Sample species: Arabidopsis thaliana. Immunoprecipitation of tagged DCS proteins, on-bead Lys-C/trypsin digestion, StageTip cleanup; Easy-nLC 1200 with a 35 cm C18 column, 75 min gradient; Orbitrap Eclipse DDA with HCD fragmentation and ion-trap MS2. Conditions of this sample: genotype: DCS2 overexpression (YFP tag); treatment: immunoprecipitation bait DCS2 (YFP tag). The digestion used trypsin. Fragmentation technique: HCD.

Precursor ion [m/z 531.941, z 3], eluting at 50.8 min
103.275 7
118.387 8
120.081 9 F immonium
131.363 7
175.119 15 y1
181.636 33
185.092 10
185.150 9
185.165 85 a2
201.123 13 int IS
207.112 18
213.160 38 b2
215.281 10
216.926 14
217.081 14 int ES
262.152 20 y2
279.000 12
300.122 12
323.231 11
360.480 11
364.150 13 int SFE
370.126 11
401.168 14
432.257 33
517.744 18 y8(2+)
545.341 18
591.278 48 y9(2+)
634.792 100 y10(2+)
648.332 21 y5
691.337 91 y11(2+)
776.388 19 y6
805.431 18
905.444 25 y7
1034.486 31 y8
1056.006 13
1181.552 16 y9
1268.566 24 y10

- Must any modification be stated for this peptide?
  Modifications to report: none.

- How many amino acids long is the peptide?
  It contains 13 residues.

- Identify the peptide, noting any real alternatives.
  IVISFEEQKEESR [almost certain]